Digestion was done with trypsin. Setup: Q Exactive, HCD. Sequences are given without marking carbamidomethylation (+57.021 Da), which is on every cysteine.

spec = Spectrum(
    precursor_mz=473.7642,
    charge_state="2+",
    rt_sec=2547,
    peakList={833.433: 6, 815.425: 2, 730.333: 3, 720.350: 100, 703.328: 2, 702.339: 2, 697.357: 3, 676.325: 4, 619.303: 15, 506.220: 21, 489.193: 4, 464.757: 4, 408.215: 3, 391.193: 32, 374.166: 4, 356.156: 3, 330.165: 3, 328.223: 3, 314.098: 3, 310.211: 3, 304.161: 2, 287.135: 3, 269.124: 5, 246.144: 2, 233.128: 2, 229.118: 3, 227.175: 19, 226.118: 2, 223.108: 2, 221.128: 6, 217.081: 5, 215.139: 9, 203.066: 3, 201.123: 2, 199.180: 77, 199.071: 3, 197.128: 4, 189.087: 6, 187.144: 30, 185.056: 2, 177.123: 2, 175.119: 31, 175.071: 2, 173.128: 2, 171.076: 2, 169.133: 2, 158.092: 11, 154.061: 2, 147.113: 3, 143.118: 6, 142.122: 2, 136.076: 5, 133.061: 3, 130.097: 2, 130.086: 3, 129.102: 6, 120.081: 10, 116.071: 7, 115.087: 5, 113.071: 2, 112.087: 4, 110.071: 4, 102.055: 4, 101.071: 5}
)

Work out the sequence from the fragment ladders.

The precursor ion at m/z 473.7642 carries charge 2+, so its neutral mass is 945.514 Da.

Start at 19.018 (water plus a proton) and follow the y series from the C-terminus:
y1 175.119: +156.101 = R
y2 304.161: +129.042 = E
y3 391.193: +87.032 = S
y4 506.220: +115.027 = D
y5 619.303: +113.083 = L/I
y6 720.350: +101.047 = T
y7 833.433: +113.083 = L/I
MH+ - last y ion: 113.09 = L/I

Beginning at a proton (1.007), read the b ions from the N-terminus:
b2 227.175: +226.168 = a gap consistent with L/I + L/I
b3 328.223: +101.048 = T

Matched peptide: LITLDSER. Calculated mass: 945.513 Da. Caveat: nothing in these steps tells L from I.

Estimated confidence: almost certain, 99%
Fragment matches: 720.350 y6, 199.180 a2, 391.193 y3, 175.119 y1, 187.144 int IT-CO, 506.220 y4, 227.175 b2, 619.303 y5, 158.092 y1-NH3, 215.139 int IT, 833.433 y7, 189.087 int SE-CO, 217.081 int SE, 102.055 Imm-E, 197.128 int IT-H2O, 112.087 Imm-R-NH3, 464.757 precursor-H2O 2+, 489.193 y4-NH3, 374.166 y3-NH3, 287.135 y2-NH3, 330.165 int TLD, 229.118 int LD, 310.211 b3-H2O, 328.223 b3, 203.066 int DS, 199.071 int SE-H2O, 408.215 y7-H2O 2+, 703.328 y6-NH3, 185.056 int DS-H2O, 815.425 y7-H2O, 201.123 int LD-CO, 304.161 y2, 702.339 y6-H2O, 175.071 int DS-CO